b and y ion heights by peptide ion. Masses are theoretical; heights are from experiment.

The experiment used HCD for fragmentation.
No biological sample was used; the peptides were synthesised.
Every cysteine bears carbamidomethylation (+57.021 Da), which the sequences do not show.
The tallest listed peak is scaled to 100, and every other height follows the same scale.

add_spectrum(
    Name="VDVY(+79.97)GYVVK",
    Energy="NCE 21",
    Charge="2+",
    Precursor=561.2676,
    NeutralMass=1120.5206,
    MZ=np.array([454.220, 907.432, 808.364, 215.103, 511.733, 1022.459, 565.334, 147.113, 314.171, 557.201, 246.181, 876.354, 975.422, 345.250, 777.286, 508.313]),
    intensity=np.array([100, 76, 62, 56, 52, 52, 27, 16, 16, 14, 11, 11, 8, 5, 5, 2]),
    ion=["y7++", "y7+", "y6+", "b2+", "y8++", "y8+", "y5+", "y1+", "b3+", "b4+", "y2+", "b7+", "b8+", "y3+", "b6+", "y4+"]
)

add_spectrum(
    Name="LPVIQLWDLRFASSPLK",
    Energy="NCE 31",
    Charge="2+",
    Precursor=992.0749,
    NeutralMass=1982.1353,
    MZ=np.array([310.213, 211.144, 357.250, 1018.604, 1319.711, 551.355, 935.533, 1432.795, 1560.853, 837.472, 147.113, 423.297, 1133.631, 1626.900, 1673.937, 444.282, 664.439, 531.314, 905.520, 965.545, 749.419, 780.930, 1773.006, 260.197, 887.007, 1452.836, 1539.868, 602.351, 716.901, 1234.731]),
    intensity=np.array([100, 70, 63, 59, 52, 48, 48, 41, 41, 33, 26, 26, 26, 22, 22, 19, 19, 15, 15, 15, 11, 11, 11, 7, 7, 7, 7, 4, 4, 4]),
    ion=["b3+", "b2+", "y3+", "y9+", "y11+", "b5+", "y16++", "y12+", "y13+", "y14++", "y1+", "b4+", "y10+", "b14+", "y14+", "y4+", "b6+", "y5+", "y8+", "b8+", "y7+", "y13++", "y15+", "y2+", "y15++", "b12+", "b13+", "y6+", "y12++", "b10+"]
)

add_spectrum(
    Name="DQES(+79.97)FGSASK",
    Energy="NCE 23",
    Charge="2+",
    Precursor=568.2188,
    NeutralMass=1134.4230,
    MZ=np.array([244.093, 892.345, 763.302, 449.235, 147.113, 373.135, 596.304, 234.145, 305.182, 392.214, 446.676]),
    intensity=np.array([100, 73, 47, 34, 31, 24, 23, 20, 14, 10, 5]),
    ion=["b2+", "y8+", "y7+", "y5+", "y1+", "b3+", "y6+", "y2+", "y3+", "y4+", "y8++"]
)

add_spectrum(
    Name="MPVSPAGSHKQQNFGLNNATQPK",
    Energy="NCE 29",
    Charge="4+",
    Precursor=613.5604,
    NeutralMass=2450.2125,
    MZ=np.array([772.395, 244.166, 658.352, 473.272, 544.309, 774.065, 942.500, 328.169, 708.691, 755.367, 679.680, 783.878, 769.043, 415.201, 229.101, 1062.533, 840.420, 1019.017, 885.479, 681.833, 372.224, 386.701, 624.811, 864.403, 147.113, 512.254, 583.291, 660.323, 897.441, 522.921, 560.616, 636.644, 736.692, 454.891, 602.309, 906.461, 329.680, 741.714, 794.416, 862.945, 970.490, 443.243, 503.914, 598.630, 694.006, 1040.505, 1089.569, 560.782, 640.312, 647.329, 730.368]),
    intensity=np.array([100, 73, 68, 58, 56, 47, 40, 36, 36, 33, 29, 26, 24, 21, 19, 19, 18, 18, 17, 15, 10, 10, 10, 10, 9, 9, 9, 9, 9, 8, 8, 8, 8, 6, 6, 6, 5, 5, 5, 5, 5, 4, 4, 4, 4, 4, 4, 3, 3, 3, 3]),
    ion=["y7+", "y2+", "y6+", "y4+", "y5+", "y22+++", "y9+", "b3+", "y20+++", "b14++", "y19+++", "b15++", "b22+++", "b4+", "b2+", "y20++", "b16++", "y19++", "y8+", "b13++", "y3+", "y7++", "b12++", "b9+", "y1+", "b5+", "b6+", "b19+++", "b17++", "b15+++", "b16+++", "b18+++", "b21+++", "b13+++", "y11++", "y16++", "y6++", "y21+++", "y14++", "y15++", "y18++", "y8++", "b14+++", "b17+++", "b20+++", "b20++", "y10+", "b11++", "b7+", "y18+++", "y13++"]
)

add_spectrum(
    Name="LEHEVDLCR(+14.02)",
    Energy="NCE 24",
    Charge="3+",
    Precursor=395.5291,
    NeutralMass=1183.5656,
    MZ=np.array([349.165, 462.249, 577.276, 723.331, 536.248, 509.235, 362.169, 471.727, 805.387, 380.193, 189.135, 676.345, 608.304, 231.628, 255.121, 289.142, 175.086, 304.656, 836.415]),
    intensity=np.array([100, 71, 69, 51, 37, 33, 28, 18, 18, 17, 16, 16, 13, 11, 6, 4, 2, 2, 2]),
    ion=["y2+", "y3+", "y4+", "b6+", "y8++", "b4+", "b6++", "y7++", "y6+", "b3+", "y1+", "y5+", "b5+", "y3++", "b4++", "y4++", "y2++", "b5++", "b7+"]
)

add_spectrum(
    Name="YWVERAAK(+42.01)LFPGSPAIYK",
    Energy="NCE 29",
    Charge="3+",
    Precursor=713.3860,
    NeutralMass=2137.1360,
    MZ=np.array([832.456, 523.775, 416.732, 1159.626, 895.004, 1046.542, 1306.694, 350.150, 979.525, 591.350, 735.404, 580.317, 876.436, 845.470, 310.176, 490.266, 988.044, 678.382, 734.362, 1092.609, 147.113, 423.260, 805.399]),
    intensity=np.array([100, 47, 34, 27, 26, 21, 14, 13, 13, 12, 11, 7, 7, 6, 5, 5, 4, 3, 3, 3, 2, 2, 2]),
    ion=["y8+", "b8++", "y8++", "b9+", "y16++", "b8+", "b10+", "b2+", "y9+", "y5+", "y7+", "b9++", "b7+", "y15++", "y2+", "y9++", "y17++", "y6+", "b5+", "y10+", "y1+", "y3+", "b6+"]
)

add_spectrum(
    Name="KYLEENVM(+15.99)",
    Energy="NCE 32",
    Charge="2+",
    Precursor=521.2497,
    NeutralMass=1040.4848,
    MZ=np.array([166.053, 265.122, 777.378, 876.446, 405.250, 663.335, 534.292, 292.166, 379.165]),
    intensity=np.array([100, 21, 21, 19, 14, 9, 7, 4, 2]),
    ion=["y1+", "y2+", "b6+", "b7+", "b3+", "b5+", "b4+", "b2+", "y3+"]
)

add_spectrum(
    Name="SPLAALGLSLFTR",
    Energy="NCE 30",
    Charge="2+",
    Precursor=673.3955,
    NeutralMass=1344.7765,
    MZ=np.array([793.457, 977.578, 906.541, 1048.615, 440.250, 298.176, 369.213, 185.092, 1161.699, 623.351, 736.435, 553.334, 536.319, 629.880, 423.235, 175.119, 610.356, 276.167, 723.440]),
    intensity=np.array([100, 64, 60, 51, 32, 27, 27, 19, 18, 17, 15, 12, 6, 6, 5, 4, 4, 2, 2]),
    ion=["y7+", "y9+", "y8+", "y10+", "b5+", "b3+", "b4+", "b2+", "y11+", "y5+", "y6+", "b6+", "y4+", "y12++", "y3+", "y1+", "b7+", "y2+", "b8+"]
)

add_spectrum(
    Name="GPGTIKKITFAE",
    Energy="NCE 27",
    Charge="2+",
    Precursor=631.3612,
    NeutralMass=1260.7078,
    MZ=np.array([557.835, 522.316, 836.488, 795.509, 896.556, 219.098, 602.850, 949.572, 313.151, 554.330, 1043.625, 148.060, 155.081, 1107.641, 426.235, 708.393, 366.166, 467.214, 212.103, 682.425, 525.813, 448.782, 1114.662, 1050.619, 475.289, 580.298]),
    intensity=np.array([100, 41, 31, 25, 25, 24, 22, 22, 18, 18, 17, 16, 16, 16, 15, 14, 13, 10, 9, 9, 8, 5, 5, 4, 3, 2]),
    ion=["b11++", "b10++", "y7+", "b8+", "b9+", "y2+", "y11++", "y8+", "b4+", "b6+", "b10+", "y1+", "b2+", "y10+", "b5+", "y6+", "y3+", "y4+", "b3+", "b7+", "y9++", "b9++", "b11+", "y9+", "y8++", "y5+"]
)

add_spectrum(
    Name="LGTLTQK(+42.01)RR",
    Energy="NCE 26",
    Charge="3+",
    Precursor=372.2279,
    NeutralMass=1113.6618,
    MZ=np.array([501.296, 472.785, 422.262, 365.720, 171.113, 175.119]),
    intensity=np.array([100, 26, 7, 5, 3, 2]),
    ion=["y8++", "y7++", "y6++", "y5++", "b2+", "y1+"]
)